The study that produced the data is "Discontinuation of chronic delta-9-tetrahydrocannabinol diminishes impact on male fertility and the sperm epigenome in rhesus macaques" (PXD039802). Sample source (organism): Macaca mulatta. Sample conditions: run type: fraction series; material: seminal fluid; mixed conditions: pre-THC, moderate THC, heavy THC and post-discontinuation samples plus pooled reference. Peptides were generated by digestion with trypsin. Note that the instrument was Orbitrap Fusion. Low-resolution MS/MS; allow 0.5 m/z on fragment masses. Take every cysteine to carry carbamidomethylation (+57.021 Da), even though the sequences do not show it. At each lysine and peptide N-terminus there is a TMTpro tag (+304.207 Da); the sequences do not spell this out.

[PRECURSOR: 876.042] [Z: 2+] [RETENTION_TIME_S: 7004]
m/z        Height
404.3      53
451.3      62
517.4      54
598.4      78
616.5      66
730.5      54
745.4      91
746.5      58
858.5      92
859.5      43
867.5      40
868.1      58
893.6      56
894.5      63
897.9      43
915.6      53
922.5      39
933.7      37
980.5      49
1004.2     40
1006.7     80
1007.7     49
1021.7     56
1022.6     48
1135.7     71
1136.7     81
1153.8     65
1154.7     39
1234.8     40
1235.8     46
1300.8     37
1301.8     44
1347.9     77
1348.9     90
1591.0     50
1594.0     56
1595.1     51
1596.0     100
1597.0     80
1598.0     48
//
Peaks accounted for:
  451.3 y1 +K
  598.4 y2 +F
  745.4 y3 +F
  858.5 y4 +I
  1021.7 y5 +Y
  1135.7 y6 +N
  1234.8 y7 +V
  1347.9 y8 +L
  404.3 b1 +V
  517.4 b2 +L
  616.5 b3 +V
  730.5 b4 +N
  893.6 b5 +Y
  1006.7 b6 +I
  1153.8 b7 +F
  1300.8 b8 +F
  859.5 y4 M+1
  1007.7 b6 M+1
  1154.7 b7 M+1
ID: VLVNYIFFK
Probability: 0.99
Modified residues: only the fixed ones | Monoisotopic mass: 1750.0679 Da | Cleavages seen: 8 of 8 | Observed mass: 1750.069 Da | Peptide ends: one end was not made by the enzyme | Residues the ladder does not order: none